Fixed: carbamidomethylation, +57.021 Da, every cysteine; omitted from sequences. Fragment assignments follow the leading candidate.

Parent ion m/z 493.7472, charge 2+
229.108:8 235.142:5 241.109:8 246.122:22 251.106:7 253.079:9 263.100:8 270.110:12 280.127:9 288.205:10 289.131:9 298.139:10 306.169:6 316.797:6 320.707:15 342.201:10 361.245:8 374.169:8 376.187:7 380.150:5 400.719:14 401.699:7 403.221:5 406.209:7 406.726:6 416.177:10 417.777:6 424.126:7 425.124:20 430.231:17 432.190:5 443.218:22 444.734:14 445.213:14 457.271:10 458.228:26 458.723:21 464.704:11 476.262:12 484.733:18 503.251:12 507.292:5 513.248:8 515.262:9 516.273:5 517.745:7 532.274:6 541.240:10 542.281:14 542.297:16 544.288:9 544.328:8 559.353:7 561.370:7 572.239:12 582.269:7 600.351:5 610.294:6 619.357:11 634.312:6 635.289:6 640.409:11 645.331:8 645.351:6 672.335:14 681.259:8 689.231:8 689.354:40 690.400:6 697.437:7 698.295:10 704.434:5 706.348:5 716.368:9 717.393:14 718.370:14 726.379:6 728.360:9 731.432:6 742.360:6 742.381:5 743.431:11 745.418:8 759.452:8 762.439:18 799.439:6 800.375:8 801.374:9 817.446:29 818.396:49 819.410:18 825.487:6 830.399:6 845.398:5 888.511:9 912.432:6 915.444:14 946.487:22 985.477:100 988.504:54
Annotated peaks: 443.218: y3 +HMR, 542.281: y4 +V, 689.354: y5 +F, 818.396: y6 +E, 915.444: y7 +P, 458.228: y7^2+, 298.139: b3 +APE, 289.131: y2-NH3, 672.335: y5-NH3, 801.374: y6-NH3, 280.127: b3-H2O, 374.169: int(PEF), 376.187: int(EFV), 513.248: int(EFVH), 610.294: int(PEFVH)
Putative peptide: APEFVHMR (confident)
Molecular formula: C44H67N13O11S | Calculated mass: 985.4804 Da | Cleavages seen: 5 of 7 | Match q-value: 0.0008 | Protein's organism: Caulobacter vibrioides | Observed mass: 985.480 Da | Termini: one end was not made by the enzyme | Order not shown by the fragments: H6-R8

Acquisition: Organism of origin: Caulobacter vibrioides NA1000. Experimental condition: strain: NA1000; material: whole cells. Digestion enzyme: trypsin. Spectrometer: timsTOF Pro.